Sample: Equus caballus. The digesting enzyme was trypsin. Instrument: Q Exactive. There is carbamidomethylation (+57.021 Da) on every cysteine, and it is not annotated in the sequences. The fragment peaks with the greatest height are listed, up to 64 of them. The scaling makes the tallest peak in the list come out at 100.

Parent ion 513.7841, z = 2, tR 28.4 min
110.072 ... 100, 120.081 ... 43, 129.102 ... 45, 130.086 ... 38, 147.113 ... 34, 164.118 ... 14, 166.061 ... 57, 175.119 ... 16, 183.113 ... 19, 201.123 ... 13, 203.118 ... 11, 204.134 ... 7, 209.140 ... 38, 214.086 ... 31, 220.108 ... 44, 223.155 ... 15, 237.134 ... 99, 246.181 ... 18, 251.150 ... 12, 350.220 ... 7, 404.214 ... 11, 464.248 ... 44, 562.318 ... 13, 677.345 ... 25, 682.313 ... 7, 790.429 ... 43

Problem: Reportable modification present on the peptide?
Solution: No.

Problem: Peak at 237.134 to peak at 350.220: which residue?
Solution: Observed 113.086, residue mass 113.084, matched to leucine or isoleucine (L/I).

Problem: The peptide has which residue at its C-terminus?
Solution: It is lysine (K).

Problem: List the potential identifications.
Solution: VHLDSTQVK 99%

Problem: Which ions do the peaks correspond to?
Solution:
  147.11 y1+
  246.18 y2+
  562.32 y5+
  677.35 y6+
  790.43 y7+
  464.25 y8++
  237.13 b2+
  350.22 b3+
  129.10 y1-H2O+
  130.09 y1-NH3+
  209.14 a2+
  223.16 HL-CO internal
  251.15 HL internal
  110.07 immonium H

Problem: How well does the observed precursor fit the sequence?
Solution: The m/z should be 513.7826 in theory, so the error is +3.0 ppm.

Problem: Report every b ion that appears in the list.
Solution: b2 and b3.

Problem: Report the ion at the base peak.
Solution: That peak, m/z 110.072, is immonium H: the immonium ion of histidine.